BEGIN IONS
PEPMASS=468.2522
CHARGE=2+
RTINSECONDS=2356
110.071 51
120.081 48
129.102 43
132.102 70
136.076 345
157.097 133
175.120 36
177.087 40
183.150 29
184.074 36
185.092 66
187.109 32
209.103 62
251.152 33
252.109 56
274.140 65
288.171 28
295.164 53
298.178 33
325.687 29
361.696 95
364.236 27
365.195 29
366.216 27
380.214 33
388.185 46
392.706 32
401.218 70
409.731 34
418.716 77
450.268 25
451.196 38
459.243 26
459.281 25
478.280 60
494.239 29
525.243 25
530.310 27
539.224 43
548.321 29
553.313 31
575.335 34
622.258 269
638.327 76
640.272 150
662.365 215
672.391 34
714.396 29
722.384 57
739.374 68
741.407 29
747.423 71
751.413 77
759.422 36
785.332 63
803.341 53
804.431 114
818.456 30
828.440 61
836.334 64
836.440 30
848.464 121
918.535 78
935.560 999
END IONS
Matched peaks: 110.071 H immonium, 157.097 a2, 177.087 y2, 185.092 b2, 274.140 y3, 298.178 b3, 364.236 int. LLH, 365.195 int. LHN, 380.214 b7^2, 388.185 y4, 459.243 p-H2O^2, 478.280 int. LLHN, 525.243 y5, 530.310 b5-H2O, 548.321 b5, 575.335 int. PLLHN, 638.327 y6, 662.365 b6, 741.407 b7-H2O, 751.413 y7, 759.422 b7, 828.440 b8-H2O, 848.464 y8
Match: SPLLHNPSA
Confidence: near certain, 99%
Other possibilities: none
Mods: none
Matched intensity: 27%
Bond coverage: 7 of 8
Source protein: Phosphopentomutase (PGM2, Q96G03)
Position in protein: 215-223
Protein's organism: Homo sapiens
Measured neutral mass: 934.490 Da

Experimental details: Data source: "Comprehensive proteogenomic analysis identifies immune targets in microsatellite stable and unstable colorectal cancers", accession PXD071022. Derived from Homo sapiens. The sample: material: primary tumor tissue (colon); clinical group: colorectal adenocarcinoma; extract: HLA class I peptides (W6/32 immunoprecipitation). Keep in mind that nobody digested this sample with a protease before measuring it. Instrument for these spectra: Orbitrap Ascend.